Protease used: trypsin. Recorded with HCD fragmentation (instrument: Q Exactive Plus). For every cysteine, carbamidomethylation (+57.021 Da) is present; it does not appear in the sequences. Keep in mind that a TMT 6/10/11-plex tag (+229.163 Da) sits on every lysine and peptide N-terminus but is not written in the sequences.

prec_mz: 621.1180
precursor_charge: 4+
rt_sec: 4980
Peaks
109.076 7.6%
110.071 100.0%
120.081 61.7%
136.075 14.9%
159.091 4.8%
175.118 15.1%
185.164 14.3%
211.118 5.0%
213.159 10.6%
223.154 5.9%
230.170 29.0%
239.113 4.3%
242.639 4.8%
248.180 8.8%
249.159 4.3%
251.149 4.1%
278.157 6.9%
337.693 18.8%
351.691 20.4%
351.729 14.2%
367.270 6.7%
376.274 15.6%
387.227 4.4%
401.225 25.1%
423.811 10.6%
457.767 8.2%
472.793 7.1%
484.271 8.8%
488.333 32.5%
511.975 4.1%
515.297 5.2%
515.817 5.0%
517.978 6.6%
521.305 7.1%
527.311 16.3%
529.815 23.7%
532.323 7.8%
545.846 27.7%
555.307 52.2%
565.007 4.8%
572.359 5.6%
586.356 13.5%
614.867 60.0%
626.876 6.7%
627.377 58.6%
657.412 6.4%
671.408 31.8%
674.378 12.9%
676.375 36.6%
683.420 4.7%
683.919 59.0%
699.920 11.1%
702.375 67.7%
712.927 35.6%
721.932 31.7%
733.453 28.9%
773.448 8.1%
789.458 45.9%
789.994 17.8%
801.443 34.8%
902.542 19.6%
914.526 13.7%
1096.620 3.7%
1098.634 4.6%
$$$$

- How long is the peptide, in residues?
  18 residues.

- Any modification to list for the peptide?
  No reportable modification.

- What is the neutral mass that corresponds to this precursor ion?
  It is 2480.443 Da, since (m/z − 1.00728) × 4 gives that value.

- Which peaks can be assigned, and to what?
  m/z 175.118: y1 +R
m/z 532.323: y4 +PFL
m/z 676.375: y6 +GS
m/z 789.458: y7 +I
m/z 902.542: y8 +L
m/z 351.729: b2^2 +KD
m/z 472.793: b4^2 +LE
m/z 529.815: b5^2 +N
m/z 586.356: b6^2 +L
m/z 614.867: b7^2 +G
m/z 671.408: b8^2 +L
m/z 721.932: b9^2 +T
m/z 527.311: b10^3 +H
m/z 565.007: b11^3 +L
m/z 515.297: y4-17
m/z 521.305: b5-17^2
m/z 712.927: b9-18^2
m/z 211.118: internal TH-28
m/z 223.154: internal HL-28
m/z 239.113: internal TH
m/z 251.149: internal HL
m/z 110.071: imm. H
m/z 120.081: imm. F
m/z 230.170: intact tag

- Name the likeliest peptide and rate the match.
  KDLENLGLTHLIGSPFLR (confidence 99%)